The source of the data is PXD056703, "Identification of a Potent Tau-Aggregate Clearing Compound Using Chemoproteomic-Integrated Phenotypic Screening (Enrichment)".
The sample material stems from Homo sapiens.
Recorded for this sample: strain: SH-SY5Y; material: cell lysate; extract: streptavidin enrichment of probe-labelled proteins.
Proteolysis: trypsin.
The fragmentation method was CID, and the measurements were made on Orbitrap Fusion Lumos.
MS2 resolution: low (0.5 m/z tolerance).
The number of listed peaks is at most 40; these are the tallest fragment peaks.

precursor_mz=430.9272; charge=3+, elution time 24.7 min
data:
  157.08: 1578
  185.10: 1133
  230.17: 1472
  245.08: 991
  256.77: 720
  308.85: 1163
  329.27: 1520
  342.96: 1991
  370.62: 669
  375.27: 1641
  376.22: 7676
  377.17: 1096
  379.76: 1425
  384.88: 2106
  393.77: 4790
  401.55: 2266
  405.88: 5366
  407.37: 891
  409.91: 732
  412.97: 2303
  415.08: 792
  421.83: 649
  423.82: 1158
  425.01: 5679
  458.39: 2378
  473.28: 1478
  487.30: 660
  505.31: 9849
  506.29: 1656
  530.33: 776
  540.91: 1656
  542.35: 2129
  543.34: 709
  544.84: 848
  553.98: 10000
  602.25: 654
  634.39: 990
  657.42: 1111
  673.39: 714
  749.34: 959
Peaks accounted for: 376.22 y1 | 505.31 y2 | 634.39 y3 | 749.34 y4 | 375.27 y4++ | 553.98 y5++ | 407.37 y6+++ | 185.10 b2 | 542.35 b3 | 657.42 b4 | 329.27 b4++ | 393.77 b5++ | 458.39 b6++ | 487.30 y2-H2O | 544.84 y5-H2O++ | 384.88 b5-H2O++ | 157.08 a2 | 425.01 precursor-H2O+++ | 377.17 y1 isotope | 506.29 y2 isotope | 543.34 b3 isotope
Suggested sequence: ALK(tmt)DEEK(tmt) (almost certain, 98%)
Molecular formula: C51[13C]8H101N11[15N]2O18
Monoisotopic mass: 1289.7597 Da
Precursor mass error: +0.1 ppm
Matched intensity: 69%
Backbone bonds with an ion: 6 of 6
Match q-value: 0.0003